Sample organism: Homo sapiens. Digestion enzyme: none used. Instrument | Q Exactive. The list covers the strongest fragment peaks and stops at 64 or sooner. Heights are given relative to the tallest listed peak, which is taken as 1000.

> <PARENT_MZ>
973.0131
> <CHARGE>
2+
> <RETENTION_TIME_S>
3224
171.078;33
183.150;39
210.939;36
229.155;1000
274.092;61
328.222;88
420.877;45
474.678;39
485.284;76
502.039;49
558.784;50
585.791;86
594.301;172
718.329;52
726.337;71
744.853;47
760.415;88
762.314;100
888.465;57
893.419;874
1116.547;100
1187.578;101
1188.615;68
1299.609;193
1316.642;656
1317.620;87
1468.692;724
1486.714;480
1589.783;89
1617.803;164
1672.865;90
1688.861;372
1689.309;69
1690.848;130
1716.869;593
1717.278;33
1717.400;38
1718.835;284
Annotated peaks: 229.16 [y2 +PI], 328.22 [y3 +V], 485.28 [b4], 760.42 [b6 +FQ], 888.47 [b7 +Q], 1116.55 [b9 +NN], 558.78 [b9^2], 1187.58 [b10 +A], 594.30 [b10^2], 1316.64 [b11 +E], 1617.80 [b14 +STI], 1716.87 [b15 +V], 585.79 [b10-17^2], 1299.61 [b11-17], 1486.71 [b13-18]
What it could be: {"SRLQFQQNNAESTIVPI": "very strong"}
Calculated mass: 1944.0065 Da
Mass error: +2.7 ppm
Intensity explained: 53%
Backbone bonds with an ion: 8 of 16
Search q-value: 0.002
From protein: Low-density lipoprotein receptor class A domain-containing protein 4 (LDLRAD4, O15165)
Location: 279-295
Taxon: Homo sapiens
Precursor neutral mass: 1944.012 Da
Order taken from the database: S1-Q4, F5-Q6, S12-I14, P16-I17